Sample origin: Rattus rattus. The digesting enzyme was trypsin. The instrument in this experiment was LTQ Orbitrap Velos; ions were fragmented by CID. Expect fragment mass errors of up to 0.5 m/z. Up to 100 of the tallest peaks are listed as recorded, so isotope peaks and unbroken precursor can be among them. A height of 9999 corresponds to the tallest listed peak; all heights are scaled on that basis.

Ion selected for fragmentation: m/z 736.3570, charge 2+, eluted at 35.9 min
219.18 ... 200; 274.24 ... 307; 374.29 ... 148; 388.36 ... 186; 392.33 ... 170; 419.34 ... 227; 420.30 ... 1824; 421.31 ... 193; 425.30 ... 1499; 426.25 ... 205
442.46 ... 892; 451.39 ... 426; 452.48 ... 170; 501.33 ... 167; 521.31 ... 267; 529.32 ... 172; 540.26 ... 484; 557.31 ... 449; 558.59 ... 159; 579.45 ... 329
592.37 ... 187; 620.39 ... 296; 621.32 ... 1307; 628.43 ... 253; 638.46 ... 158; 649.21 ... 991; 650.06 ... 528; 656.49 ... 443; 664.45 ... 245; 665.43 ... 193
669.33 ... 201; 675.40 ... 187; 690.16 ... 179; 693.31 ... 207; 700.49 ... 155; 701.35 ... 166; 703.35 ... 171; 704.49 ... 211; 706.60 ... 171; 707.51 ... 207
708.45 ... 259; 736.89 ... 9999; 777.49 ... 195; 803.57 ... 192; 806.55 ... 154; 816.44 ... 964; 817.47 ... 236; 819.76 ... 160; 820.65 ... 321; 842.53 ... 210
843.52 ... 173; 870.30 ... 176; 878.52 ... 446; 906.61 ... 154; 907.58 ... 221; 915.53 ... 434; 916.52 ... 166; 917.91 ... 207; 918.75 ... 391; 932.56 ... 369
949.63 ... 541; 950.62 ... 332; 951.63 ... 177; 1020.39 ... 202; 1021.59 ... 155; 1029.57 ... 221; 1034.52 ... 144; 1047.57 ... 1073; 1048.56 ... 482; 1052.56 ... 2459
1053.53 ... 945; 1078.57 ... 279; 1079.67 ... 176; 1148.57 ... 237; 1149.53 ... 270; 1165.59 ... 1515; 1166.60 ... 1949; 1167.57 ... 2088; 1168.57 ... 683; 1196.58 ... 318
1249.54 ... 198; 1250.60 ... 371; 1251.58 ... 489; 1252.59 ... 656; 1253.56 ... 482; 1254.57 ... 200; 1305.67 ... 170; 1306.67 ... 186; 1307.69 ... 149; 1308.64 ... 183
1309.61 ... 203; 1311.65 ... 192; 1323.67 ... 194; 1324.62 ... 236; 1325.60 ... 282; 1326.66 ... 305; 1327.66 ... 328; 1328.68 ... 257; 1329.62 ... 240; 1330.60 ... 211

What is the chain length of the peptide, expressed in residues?
Residues: 9.

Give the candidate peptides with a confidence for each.
(itraq8)-DHVFEDSYR
Estimated confidence: 99%

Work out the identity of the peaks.
425.30 is y3 | 540.26 is y4 | 669.33 is y5 | 816.44 is y6 | 915.53 is y7 | 1052.56 is y8 | 420.30 is b1 | 557.31 is b2 | 656.49 is b3 | 803.57 is b4 | 932.56 is b5 | 1047.57 is b6 | 1034.52 is y8-H2O | 638.46 is b3-H2O | 1029.57 is b6-H2O | 392.33 is a1 | 529.32 is a2 | 628.43 is a3 | 421.31 is b1 13C | 426.25 is y3 13C | 817.47 is y6 13C | 916.52 is y7 13C | 1048.56 is b6 13C | 1053.53 is y8 13C

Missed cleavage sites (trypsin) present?
Missed sites: 0.

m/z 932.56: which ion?
The m/z 932.56 peak is b5, meaning the first 5 residues (DHVFE), charge 1+.

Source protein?
E3 ubiquitin-protein ligase HUWE1 (Huwe1, P51593, Rattus norvegicus), residues 4104 to 4112 (shared; other genes: 1).